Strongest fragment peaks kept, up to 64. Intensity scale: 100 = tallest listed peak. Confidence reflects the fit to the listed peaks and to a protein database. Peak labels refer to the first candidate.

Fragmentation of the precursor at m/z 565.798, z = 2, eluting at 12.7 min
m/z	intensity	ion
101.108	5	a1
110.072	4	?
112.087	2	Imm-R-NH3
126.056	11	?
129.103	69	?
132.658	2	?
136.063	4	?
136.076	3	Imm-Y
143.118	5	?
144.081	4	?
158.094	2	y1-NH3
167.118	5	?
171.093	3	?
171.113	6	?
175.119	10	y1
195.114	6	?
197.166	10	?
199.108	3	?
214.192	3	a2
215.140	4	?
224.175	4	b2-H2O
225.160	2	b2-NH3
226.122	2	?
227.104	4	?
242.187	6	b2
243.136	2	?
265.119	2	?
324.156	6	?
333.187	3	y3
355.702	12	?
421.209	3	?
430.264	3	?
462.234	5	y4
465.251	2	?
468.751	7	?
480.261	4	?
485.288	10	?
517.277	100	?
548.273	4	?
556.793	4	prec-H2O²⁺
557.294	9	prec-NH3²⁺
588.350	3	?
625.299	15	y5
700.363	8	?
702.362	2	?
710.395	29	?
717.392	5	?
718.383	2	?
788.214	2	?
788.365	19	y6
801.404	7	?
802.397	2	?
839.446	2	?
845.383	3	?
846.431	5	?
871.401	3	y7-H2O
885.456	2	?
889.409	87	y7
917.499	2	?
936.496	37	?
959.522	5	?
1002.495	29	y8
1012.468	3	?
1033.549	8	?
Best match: KITYYESAR (very high)
Molecular formula: C51H79N13O16
Calculated monoisotopic mass: 1129.5768 Da
Bonds covered: 7 of 8
Protein match: Replicative DNA helicase loader DnaI (SAMN02745219_00958, A0A1M6DKZ2)
Neutral mass: 1129.581 Da
Stretches of unproven order: S7-A8
Likely also present: AVLEEDAVRK [z=2] - 171.11 is b2, 588.35 is y5, 717.39 is y6, 846.43 is y7, 959.52 is y8

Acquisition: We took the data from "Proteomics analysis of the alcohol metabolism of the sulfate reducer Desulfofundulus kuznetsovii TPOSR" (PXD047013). Species: Desulfofundulus sp. TPOSR. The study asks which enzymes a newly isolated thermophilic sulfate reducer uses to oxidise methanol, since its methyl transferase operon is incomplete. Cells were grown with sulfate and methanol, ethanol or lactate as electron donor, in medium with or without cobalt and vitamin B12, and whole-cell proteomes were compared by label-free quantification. Protein cleavage by trypsin. These are HCD spectra acquired on Orbitrap Exploris 480.